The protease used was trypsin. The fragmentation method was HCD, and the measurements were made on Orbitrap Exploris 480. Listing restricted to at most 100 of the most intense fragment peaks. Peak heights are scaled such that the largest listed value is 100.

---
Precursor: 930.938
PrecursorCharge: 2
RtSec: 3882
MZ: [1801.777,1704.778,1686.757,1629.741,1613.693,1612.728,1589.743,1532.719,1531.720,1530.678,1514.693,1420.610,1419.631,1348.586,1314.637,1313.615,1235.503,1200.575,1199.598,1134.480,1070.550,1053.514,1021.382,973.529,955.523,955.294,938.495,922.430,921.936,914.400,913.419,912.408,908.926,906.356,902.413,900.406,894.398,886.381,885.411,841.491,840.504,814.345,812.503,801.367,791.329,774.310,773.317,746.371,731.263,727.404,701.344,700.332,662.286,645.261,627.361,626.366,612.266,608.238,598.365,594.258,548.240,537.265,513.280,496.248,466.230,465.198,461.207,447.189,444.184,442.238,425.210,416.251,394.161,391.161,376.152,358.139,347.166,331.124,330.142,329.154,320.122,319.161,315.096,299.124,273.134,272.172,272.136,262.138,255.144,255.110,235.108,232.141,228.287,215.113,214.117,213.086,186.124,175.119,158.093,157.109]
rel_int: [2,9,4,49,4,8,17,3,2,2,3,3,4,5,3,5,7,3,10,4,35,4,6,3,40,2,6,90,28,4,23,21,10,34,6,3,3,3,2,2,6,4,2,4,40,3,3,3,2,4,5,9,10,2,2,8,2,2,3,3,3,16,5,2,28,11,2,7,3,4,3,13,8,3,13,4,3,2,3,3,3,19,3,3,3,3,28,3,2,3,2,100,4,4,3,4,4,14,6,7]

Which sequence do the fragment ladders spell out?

The precursor, m/z 930.938 with charge state 2+, has neutral mass 1859.861 Da.

y ladder, read from the C-terminal end, beginning with water plus a proton (19.018):
y1 175.119: +156.101 = R
y2 232.141: +57.022 = G
y3 347.166: +115.025 = D
y4 461.207: +114.041 = N
y5 548.240: +87.033 = S
y6 662.286: +114.046 = N
y7 791.329: +129.043 = E
y8 906.356: +115.027 = D
y9 1021.382: +115.026 = D
y10 1134.480: +113.098 = L/I
y ion 1419.631: +285.151 = tentatively E + R, or V + W, order unknown
y ion 1532.719: +113.088 = L/I
y ion 1589.743: +57.024 = G
y ion 1704.778: +115.035 = D
From the final y ion to the full peptide (MH+): 156.09 = R

Take a proton (1.007) as the start and read the b series from the N-terminus:
b2 272.136: +271.129 = tentatively D + R, order unknown
b3 329.154: +57.018 = G
b4 442.238: +113.084 = L/I
b5 513.280: +71.042 = A
b6 626.366: +113.086 = L/I
b7 727.404: +101.038 = T
b8 840.504: +113.100 = L/I
b9 955.523: +115.019 = D
b10 1070.550: +115.027 = D
b11 1199.598: +129.048 = E
b ion 1629.741: +430.143 = a gap (residues unknown)
b ion 1686.757: +57.016 = G
Taking water and the last b ion from MH+ leaves 156.10 = R

Calculated mass 1859.861 Da; matched peptide RDGLALTLDDENSNDGR. Telling L from I takes more than these masses.

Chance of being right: 0.99
Matched peaks: 157.109 [y1-18], 158.093 [y1-17], 175.119 [y1], 215.113 [y2-17], 232.141 [y2], 255.110 [b2-17], 272.136 [b2], 329.154 [b3], 330.142 [y3-17], 331.124 [ENS internal], 347.166 [y3], 425.210 [b4-17], 442.238 [b4], 444.184 [y4-17], 461.207 [y4], 496.248 [b5-17], 513.280 [b5], 548.240 [y5], 598.365 [a6], 626.366 [b6], 645.261 [y6-17], 662.286 [y6], 727.404 [b7], 773.317 [y7-18], 774.310 [y7-17], 791.329 [y7], 812.503 [a8], 840.504 [b8], 906.356 [y8], 921.936 [prec-18^2], 922.430 [prec-17^2], 938.495 [b9-17], 955.523 [b9], 1021.382 [y9], 1053.514 [b10-17], 1070.550 [b10], 1134.480 [y10], 1199.598 [b11], 1235.503 [y11], 1313.615 [b12], 1348.586 [y12], 1419.631 [y13], 1514.693 [b14], 1532.719 [y14], 1589.743 [y15], 1612.728 [b15-17], 1629.741 [b15], 1686.757 [b16], 1704.778 [y16]